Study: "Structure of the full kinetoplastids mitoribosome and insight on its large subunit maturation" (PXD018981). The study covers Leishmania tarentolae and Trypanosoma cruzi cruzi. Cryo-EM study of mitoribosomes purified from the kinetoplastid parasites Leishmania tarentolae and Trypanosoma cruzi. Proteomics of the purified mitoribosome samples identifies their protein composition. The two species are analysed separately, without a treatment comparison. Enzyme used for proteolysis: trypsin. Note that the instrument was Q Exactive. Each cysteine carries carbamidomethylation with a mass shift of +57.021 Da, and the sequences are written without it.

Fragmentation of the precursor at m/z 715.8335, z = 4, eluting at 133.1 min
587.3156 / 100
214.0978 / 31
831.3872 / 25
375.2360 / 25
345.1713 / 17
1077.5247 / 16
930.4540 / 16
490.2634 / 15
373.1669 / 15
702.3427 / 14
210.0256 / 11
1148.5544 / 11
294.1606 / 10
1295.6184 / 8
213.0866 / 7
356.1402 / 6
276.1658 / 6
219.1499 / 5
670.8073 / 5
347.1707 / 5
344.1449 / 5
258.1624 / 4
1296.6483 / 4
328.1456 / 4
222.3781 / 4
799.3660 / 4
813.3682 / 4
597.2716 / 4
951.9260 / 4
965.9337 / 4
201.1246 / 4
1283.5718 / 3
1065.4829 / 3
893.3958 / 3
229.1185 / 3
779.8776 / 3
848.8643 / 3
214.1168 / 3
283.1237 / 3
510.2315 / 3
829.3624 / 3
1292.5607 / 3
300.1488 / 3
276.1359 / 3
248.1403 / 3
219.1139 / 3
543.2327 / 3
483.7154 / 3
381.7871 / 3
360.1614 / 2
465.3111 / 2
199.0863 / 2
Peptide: WWVSNDHEFVHQFAFVEDPDVTR
Posterior probability: 0.99
Other possibilities: none
PTMs: none; Elemental formula: C133H178N34O38; Calculated monoisotopic mass: 2859.3041 Da; Precursor error: +0.3 ppm; Share of listed intensity explained: 71%; Measured neutral mass: 2859.305 Da
Peak annotations:
201.1246: int. VT
213.0866: int. DP
219.1139: int. FA
229.1185: int. VE
248.1403: int. QF-CO
276.1359: int. QF
276.1658: y(2)
294.1606: y(5)++
344.1449: int. VED
345.1713: a(2)
347.1707: int. QFA
373.1669: b(2)
375.2360: y(3)
490.2634: y(4)
587.3156: y(5)
702.3427: y(6)
813.3682: y(7)-H2O
829.3624: b(20)+++
831.3872: y(7)
930.4540: y(8)
965.9337: b(15)++
1077.5247: y(9)
1148.5544: y(10)
1295.6184: y(11)